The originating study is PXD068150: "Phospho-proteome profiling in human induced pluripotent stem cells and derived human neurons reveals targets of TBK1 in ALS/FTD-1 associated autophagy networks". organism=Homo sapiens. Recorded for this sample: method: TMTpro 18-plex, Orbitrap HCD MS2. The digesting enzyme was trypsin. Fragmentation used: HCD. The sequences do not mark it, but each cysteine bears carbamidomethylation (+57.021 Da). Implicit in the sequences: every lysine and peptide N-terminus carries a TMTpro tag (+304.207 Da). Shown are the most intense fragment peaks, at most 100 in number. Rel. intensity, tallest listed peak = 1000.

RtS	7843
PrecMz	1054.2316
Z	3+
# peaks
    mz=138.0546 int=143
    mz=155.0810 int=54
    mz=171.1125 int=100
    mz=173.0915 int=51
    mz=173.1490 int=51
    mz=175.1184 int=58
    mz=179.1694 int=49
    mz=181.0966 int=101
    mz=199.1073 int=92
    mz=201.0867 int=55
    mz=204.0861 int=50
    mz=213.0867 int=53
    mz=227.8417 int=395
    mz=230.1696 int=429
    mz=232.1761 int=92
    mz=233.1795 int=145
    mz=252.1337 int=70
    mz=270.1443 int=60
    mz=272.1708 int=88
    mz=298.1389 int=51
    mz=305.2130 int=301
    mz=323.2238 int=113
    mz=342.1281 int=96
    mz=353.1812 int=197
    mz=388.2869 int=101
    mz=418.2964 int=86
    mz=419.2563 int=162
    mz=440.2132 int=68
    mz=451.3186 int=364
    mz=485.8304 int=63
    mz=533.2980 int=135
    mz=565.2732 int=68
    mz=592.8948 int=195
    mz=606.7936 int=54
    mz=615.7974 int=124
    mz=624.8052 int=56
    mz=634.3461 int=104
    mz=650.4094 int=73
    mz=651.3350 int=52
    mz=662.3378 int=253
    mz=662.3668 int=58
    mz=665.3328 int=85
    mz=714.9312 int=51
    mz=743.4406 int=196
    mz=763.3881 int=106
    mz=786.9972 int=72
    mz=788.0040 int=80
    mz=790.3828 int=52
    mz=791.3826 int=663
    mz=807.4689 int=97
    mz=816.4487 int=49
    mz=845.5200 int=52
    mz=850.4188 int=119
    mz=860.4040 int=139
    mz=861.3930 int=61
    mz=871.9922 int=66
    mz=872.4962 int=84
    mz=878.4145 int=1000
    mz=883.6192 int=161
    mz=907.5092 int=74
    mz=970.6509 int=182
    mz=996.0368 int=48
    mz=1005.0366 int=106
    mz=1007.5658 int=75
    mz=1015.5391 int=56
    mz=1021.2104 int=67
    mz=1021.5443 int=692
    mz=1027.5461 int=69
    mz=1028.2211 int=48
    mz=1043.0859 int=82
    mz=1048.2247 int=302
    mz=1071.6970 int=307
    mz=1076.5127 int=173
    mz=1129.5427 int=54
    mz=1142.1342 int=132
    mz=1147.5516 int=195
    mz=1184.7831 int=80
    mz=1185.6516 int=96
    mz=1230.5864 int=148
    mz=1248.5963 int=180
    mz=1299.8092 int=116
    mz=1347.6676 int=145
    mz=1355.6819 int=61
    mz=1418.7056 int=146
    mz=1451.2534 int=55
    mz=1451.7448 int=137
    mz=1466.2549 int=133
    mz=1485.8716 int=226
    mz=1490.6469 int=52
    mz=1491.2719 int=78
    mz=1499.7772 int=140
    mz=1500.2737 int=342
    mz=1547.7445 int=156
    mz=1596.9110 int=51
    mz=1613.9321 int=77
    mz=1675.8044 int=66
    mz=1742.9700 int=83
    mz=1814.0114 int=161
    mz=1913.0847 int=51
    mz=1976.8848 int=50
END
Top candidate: NNEESPTATVAEQGEDITSKK - 99%
Elemental formula: C115[13C]21H225N29[15N]6O49 | Theoretical neutral mass: 3159.6717 Da | Mass error: +0.4 ppm | Bonds covered: 19 of 20 | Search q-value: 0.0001 | Protein's organism: Homo sapiens | Order taken from the database: P6-T7
Fragment assignments: int TA-H2O 155.0810 | int VA 171.1125 | int TA 173.0915 | int PT-H2O 181.0966 | int PT 199.1073 | int AE 201.0867 | int PTA-H2O 252.1337 | int PTA 270.1443 | cleaved tag 305.2130 | b1 419.2563 | y1 451.3186 | y3^2 485.8304 | b2 533.2980 | y5^2 592.8948 | a3 634.3461 | y6^2 650.4094 | b3 662.3378 | y7^2 714.9312 | y8^2 743.4406 | a4 763.3881 | b4 791.3826 | y9^2 807.4689 | a5 850.4188 | b5-H2O 860.4040 | b5-NH3 861.3930 | y10^2 871.9922 | y10^2 isotope 872.4962 | b5 878.4145 | y2 883.6192 | y11^2 907.5092 | y3 970.6509 | y13^2 1007.5658 | y14^2 1043.0859 | prec-H2O^3 1048.2247 | y4 1071.6970 | b7 1076.5127 | b8-H2O 1129.5427 | y16^2 1142.1342 | b8 1147.5516 | y5 1184.7831 | y17^2 1185.6516 | b9-H2O 1230.5864 | b9 1248.5963 | y6 1299.8092 | b10 1347.6676 | b20^2 1355.6819 | b11 1418.7056 | y8 1485.8716 | b12 1547.7445 | y9-NH3 1596.9110 | y9 1613.9321 | b13 1675.8044 | y10 1742.9700 | y11 1814.0114 | y12 1913.0847 | b16 1976.8848